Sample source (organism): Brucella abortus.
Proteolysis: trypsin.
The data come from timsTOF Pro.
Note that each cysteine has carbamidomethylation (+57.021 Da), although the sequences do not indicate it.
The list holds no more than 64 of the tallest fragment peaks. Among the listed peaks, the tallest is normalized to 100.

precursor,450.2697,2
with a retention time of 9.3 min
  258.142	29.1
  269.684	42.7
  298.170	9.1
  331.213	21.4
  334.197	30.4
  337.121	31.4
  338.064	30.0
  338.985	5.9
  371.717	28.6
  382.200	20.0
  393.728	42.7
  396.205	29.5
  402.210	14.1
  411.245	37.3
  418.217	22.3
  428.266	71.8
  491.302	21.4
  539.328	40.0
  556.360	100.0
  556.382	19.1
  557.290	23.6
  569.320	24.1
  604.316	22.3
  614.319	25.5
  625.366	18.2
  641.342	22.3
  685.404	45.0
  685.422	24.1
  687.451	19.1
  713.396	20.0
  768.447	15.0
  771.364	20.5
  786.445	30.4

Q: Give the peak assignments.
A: y3 at 331.213 | y4 at 428.266 | y5 at 556.360 | y6 at 685.404 | y7 at 786.445 | y7^2 at 393.728 | b5 at 569.320 | y4-NH3 at 411.245 | y5-NH3 at 539.328 | y6-H2O^2 at 334.197 | y7-H2O at 768.447

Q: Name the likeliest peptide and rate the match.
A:
  LTEKPVGR 99%

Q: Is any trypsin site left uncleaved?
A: No missed cleavages.

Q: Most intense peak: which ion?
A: m/z 556.360 corresponds to y5, i.e. the last 5 residues (KPVGR), charge 1+.

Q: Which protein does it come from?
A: ATP-dependent DNA helicase RecG (recG, Q577Y0), residues 454 to 461.